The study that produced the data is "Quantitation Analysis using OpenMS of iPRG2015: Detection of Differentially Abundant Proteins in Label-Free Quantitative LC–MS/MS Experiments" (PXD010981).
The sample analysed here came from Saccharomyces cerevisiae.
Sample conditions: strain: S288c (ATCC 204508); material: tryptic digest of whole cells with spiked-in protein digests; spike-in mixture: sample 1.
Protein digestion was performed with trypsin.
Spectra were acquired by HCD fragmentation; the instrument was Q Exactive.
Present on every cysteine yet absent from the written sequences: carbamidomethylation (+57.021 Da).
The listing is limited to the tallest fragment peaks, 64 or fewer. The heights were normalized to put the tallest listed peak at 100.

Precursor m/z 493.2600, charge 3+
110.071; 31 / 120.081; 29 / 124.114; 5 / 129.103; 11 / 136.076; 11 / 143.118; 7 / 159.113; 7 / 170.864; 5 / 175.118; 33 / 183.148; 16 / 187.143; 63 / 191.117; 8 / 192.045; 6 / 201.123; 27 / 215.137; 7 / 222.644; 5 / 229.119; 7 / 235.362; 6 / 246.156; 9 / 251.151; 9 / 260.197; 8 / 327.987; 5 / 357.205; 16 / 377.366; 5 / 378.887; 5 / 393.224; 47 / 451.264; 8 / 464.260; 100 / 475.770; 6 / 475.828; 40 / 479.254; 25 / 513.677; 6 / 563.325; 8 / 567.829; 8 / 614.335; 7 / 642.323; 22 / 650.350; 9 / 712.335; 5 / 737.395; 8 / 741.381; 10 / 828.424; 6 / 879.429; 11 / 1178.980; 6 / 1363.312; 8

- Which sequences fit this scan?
  DLLHYVSSVAFAR
ID confidence: 90%

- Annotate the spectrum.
  110.07 = immonium H | 120.08 = immonium F | 136.08 = immonium Y | 175.12 = y1 | 201.12 = a2 | 229.12 = b2 | 246.16 = y2 | 251.15 = internal LH | 393.22 = y3 | 451.26 = a4 | 464.26 = y4 | 479.25 = b4 | 563.33 = y5 | 642.32 = b5 | 650.35 = y6 | 737.40 = y7 | 741.38 = b6 | 828.42 = b7

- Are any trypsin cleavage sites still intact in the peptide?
  Zero.

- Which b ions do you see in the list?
  b2, b4, b5, b6 and b7.

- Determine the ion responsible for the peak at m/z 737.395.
  For m/z 737.395, the assignment is y7: the last 7 residues (SSVAFAR), charge 1+.